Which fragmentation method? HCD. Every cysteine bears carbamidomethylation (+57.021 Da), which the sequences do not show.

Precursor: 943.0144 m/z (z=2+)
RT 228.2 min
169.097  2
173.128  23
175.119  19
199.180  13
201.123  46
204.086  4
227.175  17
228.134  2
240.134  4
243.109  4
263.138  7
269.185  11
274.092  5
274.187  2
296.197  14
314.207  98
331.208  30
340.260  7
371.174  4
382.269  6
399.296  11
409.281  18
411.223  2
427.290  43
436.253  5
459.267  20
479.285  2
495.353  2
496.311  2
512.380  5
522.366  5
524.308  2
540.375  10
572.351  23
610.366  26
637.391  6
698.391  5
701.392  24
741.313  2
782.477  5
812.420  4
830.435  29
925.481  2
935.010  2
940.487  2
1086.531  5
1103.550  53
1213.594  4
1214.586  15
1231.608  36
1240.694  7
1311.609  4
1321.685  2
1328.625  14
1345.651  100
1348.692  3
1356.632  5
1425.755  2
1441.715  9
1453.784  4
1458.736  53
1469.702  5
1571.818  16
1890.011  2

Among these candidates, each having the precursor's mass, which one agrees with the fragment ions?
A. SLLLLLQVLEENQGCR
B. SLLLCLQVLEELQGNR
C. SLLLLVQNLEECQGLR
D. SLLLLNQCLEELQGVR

Candidate D: SLLLLNQCLEELQGVR. The matched b and y ions number 8 for A, 6 for B, 8 for C and 17 for D.

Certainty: secure
Explained peaks:
* 175.119 = y1
* 274.187 = y2
* 331.208 = y3
* 459.267 = y4
* 572.351 = y5
* 701.392 = y6
* 830.435 = y7
* 1103.550 = y9
* 1231.608 = y10
* 1345.651 = y11
* 1458.736 = y12
* 1571.818 = y13
* 201.123 = b2
* 314.207 = b3
* 427.290 = b4
* 540.375 = b5
* 782.477 = b7
* 812.420 = y7-H2O
* 1086.531 = y9-NH3
* 1213.594 = y10-H2O
* 1214.586 = y10-NH3
* 1328.625 = y11-NH3
* 1441.715 = y12-NH3
* 296.197 = b3-H2O
* 409.281 = b4-H2O
* 522.366 = b5-H2O
* 637.391 = b6-NH3
* 925.481 = b8-NH3
* 173.128 = a2
* 399.296 = a4
* 512.380 = a5
* 199.180 = internal LL-CO
* 227.175 = internal LL
* 228.134 = internal LN
* 243.109 = internal NQ
* 340.260 = internal LLL